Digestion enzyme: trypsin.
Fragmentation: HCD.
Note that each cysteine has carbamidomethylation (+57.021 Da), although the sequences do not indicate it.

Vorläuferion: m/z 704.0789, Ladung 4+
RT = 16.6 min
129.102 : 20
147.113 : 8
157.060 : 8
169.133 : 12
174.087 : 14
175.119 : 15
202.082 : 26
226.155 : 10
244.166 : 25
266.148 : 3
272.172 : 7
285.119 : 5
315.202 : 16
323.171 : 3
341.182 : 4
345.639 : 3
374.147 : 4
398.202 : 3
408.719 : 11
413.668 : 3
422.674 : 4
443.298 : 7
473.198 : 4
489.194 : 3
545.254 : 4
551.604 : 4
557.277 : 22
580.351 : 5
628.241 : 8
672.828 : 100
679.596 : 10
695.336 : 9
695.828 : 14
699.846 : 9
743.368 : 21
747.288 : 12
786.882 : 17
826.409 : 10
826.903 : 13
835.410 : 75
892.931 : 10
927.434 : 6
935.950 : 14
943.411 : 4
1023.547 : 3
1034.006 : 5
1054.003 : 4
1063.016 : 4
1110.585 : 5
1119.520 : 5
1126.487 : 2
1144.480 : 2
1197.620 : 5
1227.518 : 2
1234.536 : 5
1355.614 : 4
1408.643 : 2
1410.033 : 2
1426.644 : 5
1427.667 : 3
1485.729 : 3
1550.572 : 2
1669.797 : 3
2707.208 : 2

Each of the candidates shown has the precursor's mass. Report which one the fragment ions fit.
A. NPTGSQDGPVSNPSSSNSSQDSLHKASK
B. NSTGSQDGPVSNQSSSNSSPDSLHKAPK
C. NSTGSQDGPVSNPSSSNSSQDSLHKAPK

C - NSTGSQDGPVSNPSSSNSSQDSLHKAPK.

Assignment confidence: confident
Identified fragments: 147.113 is y_1 | 244.166 is y_2 | 315.202 is y_3 | 443.298 is y_4 | 580.351 is y_5 | 1023.547 is y_9 | 1110.585 is y_10 | 1197.620 is y_11 | 699.846 is y_13++ | 1485.729 is y_14 | 743.368 is y_14++ | 786.882 is y_15++ | 1669.797 is y_16 | 835.410 is y_16++ | 557.277 is y_16+++ | 935.950 is y_18++ | 1034.006 is y_20++ | 202.082 is b_2 | 747.288 is b_8 | 943.411 is b_10 | 1144.480 is b_12 | 129.102 is y_1-H2O | 226.155 is y_2-H2O | 826.409 is y_16-H2O++ | 826.903 is y_16-NH3++ | 927.434 is y_18-NH3++ | 1054.003 is y_21-NH3++ | 285.119 is b_3-H2O | 174.087 is a_2 | 341.182 is GPVS internal | 398.202 is PVSN internal | 473.198 is PSSSN internal